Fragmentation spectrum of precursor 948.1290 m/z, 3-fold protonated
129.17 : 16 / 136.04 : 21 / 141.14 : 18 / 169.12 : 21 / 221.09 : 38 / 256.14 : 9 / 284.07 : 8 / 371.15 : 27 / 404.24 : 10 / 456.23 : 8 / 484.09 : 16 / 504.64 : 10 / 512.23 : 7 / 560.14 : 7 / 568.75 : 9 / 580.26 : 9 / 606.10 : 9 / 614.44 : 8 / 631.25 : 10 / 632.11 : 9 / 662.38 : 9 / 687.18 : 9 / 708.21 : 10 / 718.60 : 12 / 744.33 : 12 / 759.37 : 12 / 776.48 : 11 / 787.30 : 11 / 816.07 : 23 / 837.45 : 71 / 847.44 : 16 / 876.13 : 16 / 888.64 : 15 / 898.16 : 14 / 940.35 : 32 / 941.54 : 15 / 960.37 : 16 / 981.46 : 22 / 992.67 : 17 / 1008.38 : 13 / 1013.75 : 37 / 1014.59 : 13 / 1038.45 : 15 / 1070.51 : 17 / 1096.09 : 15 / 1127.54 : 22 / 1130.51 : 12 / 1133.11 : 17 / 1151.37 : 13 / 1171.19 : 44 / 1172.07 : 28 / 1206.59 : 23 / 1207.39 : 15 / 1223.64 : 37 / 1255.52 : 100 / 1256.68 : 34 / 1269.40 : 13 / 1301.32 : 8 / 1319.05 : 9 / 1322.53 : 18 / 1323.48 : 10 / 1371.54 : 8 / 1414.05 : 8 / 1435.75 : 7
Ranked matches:
- YGIPASDLFQTVDLWEGKDM[Oxidation]ASVQR, 99%
Modified residues: oxidation on M20
Calculated monoisotopic mass: 2841.3643 Da
Mass error: +0.3 ppm
Bonds covered: 13 of 24
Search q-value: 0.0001
Measured neutral mass: 2841.365 Da
Residues the ladder does not order: Y1-G2, T11-D13, E16-M20, A21-R25
Labelled peaks: 560.14 -> y5, 568.75 -> y10++, 1322.53 -> y11, 1435.75 -> y12, 718.60 -> y12++, 876.13 -> y15++, 940.35 -> y16++, 1013.75 -> y17++, 1070.51 -> y18++, 1127.54 -> y19++, 1171.19 -> y20++, 1206.59 -> y21++, 1255.52 -> y22++, 837.45 -> y22+++, 221.09 -> b2, 1133.11 -> b20-H2O++, 136.04 -> imm. Y, 1323.48 -> y11 isotope

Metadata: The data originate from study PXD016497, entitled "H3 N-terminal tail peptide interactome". Source species: Xenopus laevis. Protein digestion was performed with trypsin. These are HCD spectra acquired on Orbitrap Fusion. Fragment masses are of low resolution, good to about 0.5 m/z.